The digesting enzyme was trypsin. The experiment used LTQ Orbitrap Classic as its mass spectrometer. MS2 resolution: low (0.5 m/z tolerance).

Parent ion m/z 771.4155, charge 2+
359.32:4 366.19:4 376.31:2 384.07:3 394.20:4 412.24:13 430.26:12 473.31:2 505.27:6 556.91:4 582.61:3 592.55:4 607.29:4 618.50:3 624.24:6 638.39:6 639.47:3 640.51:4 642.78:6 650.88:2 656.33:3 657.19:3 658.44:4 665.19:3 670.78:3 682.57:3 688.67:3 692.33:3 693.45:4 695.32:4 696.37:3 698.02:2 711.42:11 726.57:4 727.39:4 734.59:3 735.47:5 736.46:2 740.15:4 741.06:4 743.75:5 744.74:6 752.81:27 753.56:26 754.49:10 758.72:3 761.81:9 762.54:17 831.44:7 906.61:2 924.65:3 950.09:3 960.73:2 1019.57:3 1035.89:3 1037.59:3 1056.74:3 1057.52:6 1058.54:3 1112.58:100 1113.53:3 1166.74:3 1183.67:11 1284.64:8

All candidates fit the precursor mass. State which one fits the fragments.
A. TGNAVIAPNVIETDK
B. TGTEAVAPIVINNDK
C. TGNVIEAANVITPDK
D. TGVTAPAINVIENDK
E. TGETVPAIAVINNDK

D

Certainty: firm
Fragment annotation:
- 376.31: y3
- 412.24: b5-H2O
- 430.26: b5
- 505.27: y4
- 693.45: b8-H2O
- 711.42: b8
- 762.54: precursor-H2O++
- 831.44: y7
- 906.61: b10-H2O
- 924.65: b10
- 1019.57: b11-H2O
- 1037.59: b11
- 1112.58: y10
- 1113.53: y10 isotope
- 1166.74: b12
- 1183.67: y11
- 1284.64: y12